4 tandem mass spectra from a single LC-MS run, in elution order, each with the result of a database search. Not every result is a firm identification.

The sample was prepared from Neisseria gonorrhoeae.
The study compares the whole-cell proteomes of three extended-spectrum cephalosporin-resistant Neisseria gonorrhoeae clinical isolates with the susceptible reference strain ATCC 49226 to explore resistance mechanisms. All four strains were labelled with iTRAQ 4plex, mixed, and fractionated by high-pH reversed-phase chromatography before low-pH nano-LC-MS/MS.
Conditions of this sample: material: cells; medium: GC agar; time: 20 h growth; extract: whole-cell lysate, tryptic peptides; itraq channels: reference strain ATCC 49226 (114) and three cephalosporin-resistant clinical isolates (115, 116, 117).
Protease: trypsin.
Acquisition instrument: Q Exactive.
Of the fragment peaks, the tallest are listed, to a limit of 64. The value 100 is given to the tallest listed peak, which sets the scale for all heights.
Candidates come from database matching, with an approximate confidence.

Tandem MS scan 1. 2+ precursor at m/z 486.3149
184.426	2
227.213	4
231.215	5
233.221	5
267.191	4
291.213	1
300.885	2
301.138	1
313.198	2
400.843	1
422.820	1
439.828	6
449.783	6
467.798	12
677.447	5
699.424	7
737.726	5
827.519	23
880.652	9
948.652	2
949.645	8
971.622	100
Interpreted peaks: nothing assigned
Candidates: no reliable match
Observed mass: 970.615 Da

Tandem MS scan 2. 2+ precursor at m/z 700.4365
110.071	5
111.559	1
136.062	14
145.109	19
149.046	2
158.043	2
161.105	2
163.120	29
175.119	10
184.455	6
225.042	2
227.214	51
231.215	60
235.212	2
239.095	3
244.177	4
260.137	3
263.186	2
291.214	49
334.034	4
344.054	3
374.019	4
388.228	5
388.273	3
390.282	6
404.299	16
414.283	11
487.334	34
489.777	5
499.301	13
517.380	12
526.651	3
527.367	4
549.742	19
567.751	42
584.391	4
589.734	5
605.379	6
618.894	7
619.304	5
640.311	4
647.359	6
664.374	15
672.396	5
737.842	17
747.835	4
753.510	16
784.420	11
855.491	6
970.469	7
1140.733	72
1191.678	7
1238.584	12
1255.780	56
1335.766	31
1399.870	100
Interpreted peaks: nothing assigned
Candidates: not identified
Observed mass: 1398.858 Da

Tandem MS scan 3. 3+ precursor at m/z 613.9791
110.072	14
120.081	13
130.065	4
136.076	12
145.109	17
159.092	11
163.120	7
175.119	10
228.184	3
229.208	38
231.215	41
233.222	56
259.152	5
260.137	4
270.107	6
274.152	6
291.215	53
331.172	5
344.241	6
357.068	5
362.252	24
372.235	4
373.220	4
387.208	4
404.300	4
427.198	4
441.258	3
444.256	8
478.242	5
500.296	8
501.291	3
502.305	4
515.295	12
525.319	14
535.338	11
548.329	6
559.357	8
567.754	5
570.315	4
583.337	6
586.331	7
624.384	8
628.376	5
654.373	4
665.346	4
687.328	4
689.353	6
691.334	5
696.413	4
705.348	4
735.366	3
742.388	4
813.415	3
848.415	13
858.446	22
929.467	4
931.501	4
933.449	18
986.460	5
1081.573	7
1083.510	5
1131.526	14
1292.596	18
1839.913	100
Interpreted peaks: nothing assigned
Candidates: not identified
Observed mass: 1838.915 Da
Several fragments fit a peptide of similar m/z: [iTRAQ4plex]-NAGITAADLGAIVYAK[iTRAQ4plex] (3+), giving y1 291.215, y2 362.252, b3 387.208, b4 500.296, y3 525.319, y4 624.384, b8 858.446

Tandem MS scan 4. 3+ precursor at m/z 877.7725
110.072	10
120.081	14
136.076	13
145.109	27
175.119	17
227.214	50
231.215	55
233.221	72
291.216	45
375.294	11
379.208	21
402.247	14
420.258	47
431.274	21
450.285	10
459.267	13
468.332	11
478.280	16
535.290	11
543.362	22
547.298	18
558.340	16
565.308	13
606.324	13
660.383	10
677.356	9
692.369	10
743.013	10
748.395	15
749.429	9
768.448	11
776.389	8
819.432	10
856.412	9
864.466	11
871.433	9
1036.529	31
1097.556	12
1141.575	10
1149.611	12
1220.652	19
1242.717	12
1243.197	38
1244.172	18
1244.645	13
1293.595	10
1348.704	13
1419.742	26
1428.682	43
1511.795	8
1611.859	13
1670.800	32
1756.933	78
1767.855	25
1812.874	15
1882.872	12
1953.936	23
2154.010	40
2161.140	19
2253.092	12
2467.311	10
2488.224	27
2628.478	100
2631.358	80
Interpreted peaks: nothing assigned
Candidates: unidentified
Observed mass: 2630.296 Da